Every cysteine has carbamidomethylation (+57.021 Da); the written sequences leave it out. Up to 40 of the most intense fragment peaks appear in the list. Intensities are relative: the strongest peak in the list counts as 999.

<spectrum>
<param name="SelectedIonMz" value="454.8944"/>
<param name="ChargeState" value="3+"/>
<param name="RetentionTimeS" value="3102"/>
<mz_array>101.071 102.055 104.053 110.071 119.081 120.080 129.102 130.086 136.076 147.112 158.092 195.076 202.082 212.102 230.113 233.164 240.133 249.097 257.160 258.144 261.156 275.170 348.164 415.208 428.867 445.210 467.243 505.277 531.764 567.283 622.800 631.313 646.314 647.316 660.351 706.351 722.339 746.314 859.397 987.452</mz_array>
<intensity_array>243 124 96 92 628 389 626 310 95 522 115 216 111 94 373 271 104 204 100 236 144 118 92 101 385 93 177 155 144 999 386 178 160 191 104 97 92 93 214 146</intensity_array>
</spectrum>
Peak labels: 147.11 is y1+; 275.17 is y2+; 467.24 is y7++; 531.76 is y8++; 567.28 is y9++; 631.31 is y10++; 230.11 is b2+; 129.10 is y1-H2O+; 130.09 is y1-NH3+; 257.16 is y2-H2O+; 258.14 is y2-NH3+; 622.80 is y10-NH3++; 212.10 is b2-H2O+; 101.07 is imm. Q; 102.06 is imm. E; 104.05 is imm. M
Assignment: TQAEEREMIQK
How sure: confident
Elemental formula: C55H95N17O21S
Monoisotopic mass: 1361.6609 Da
Precursor error: +0.3 ppm
Bonds covered: 6 of 10
Protein's organism: Homo sapiens
Order taken from the database: E5-I9

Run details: Origin (species): Homo sapiens. Recorded for this sample: material: primary fallopian tube epithelial cells. Proteolysis: trypsin. The fragments were produced by HCD.